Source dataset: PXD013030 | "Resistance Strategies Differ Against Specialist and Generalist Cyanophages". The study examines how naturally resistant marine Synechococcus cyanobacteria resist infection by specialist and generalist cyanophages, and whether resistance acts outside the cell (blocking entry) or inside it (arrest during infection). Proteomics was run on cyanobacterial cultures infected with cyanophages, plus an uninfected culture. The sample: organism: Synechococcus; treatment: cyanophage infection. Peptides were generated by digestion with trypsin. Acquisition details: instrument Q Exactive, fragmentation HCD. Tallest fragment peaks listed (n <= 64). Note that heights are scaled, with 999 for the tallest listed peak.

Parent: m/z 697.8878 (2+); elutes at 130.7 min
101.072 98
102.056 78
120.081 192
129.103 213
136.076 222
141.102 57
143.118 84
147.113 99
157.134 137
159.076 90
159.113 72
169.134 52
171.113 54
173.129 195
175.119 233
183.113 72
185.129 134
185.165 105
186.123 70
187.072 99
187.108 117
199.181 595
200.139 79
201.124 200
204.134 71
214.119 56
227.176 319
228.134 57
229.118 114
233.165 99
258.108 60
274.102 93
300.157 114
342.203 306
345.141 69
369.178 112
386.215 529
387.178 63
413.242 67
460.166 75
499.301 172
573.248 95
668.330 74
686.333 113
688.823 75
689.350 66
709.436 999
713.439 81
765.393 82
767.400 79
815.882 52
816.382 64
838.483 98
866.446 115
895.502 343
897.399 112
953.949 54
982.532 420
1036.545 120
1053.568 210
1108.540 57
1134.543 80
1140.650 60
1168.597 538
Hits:
- ILDASGEPILPNR (0.99)
Explained intensity: 62% | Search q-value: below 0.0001
Ion assignments:
102.056  imm E
159.076  internal-AS
175.119  y(1)
187.072  internal-DA
199.181  a(2)
201.124  internal-LD-CO
227.176  b(2)
229.118  internal-LD
274.102  internal-DAS
300.157  internal-LDA
342.203  b(3)
345.141  internal-ASGE
386.215  y(3)
413.242  b(4)
499.301  y(4)
668.330  b(7)-H2O
686.333  b(7)
709.436  y(6)
838.483  y(7)
895.502  y(8)
982.532  y(9)
1036.545  y(10)-NH3
1053.568  y(10)
1168.597  y(11)